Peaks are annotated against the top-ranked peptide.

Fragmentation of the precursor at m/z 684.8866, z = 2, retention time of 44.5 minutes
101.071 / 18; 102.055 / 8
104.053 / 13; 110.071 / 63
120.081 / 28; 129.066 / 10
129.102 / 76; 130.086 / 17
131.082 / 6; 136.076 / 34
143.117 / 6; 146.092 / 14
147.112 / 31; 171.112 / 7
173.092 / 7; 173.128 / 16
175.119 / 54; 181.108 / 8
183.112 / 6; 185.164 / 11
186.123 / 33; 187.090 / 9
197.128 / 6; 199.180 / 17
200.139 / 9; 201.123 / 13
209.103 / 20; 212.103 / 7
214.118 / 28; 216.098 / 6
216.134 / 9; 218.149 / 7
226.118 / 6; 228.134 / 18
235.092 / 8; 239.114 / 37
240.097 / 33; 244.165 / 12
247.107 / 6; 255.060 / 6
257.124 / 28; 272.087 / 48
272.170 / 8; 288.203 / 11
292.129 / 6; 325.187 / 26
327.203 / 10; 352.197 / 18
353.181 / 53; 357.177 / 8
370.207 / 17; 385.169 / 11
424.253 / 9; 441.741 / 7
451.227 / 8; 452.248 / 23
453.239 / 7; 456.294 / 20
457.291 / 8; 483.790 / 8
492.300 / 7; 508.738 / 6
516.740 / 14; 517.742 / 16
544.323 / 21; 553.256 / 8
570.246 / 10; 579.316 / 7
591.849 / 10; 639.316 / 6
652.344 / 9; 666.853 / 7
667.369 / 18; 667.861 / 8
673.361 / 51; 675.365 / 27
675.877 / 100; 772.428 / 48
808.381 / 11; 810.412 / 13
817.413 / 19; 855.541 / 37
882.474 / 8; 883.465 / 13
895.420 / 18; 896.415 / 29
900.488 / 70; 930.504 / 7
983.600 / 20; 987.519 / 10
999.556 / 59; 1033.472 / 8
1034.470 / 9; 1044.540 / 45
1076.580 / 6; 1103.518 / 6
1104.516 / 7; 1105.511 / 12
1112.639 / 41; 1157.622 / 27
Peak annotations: 175.119 (y1), 288.203 (y2), 544.323 (y4), 673.361 (y5), 772.428 (y6), 900.488 (y7), 999.556 (y8), 1112.639 (y9), 257.124 (b2), 370.207 (b3), 882.474 (y7-H2O), 883.465 (y7-NH3), 441.741 (y7-H2O^2), 239.114 (b2-H2O), 240.097 (b2-NH3), 352.197 (b3-H2O), 353.181 (b3-NH3), 452.248 (b4-NH3), 101.071 (a1), 675.877 (p-H2O^2), 357.177 (int QVE), 102.055 (Imm-E)
Top hit: QQIVQVEQQLR, very high, 99%
Elemental formula: C58H101N19O19
Mass error: +4.8 ppm
Share of listed intensity explained: 38%
Bonds covered: 8 of 10
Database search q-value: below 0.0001
Order not fixed by the main ion series: none
Apparently also in the isolation window: NVIGGISQQAVER/2 at m/z 685.87, with 214.118 (b2), 327.203 (b3), 817.413 (y7), 930.504 (y8), 987.519 (y9), 1044.540 (y10), 1157.622 (y11)

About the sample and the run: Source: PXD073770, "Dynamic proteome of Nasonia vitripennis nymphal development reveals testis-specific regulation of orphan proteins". Organism: Nasonia vitripennis. For digestion, trypsin was used. Measured on Q Exactive HF.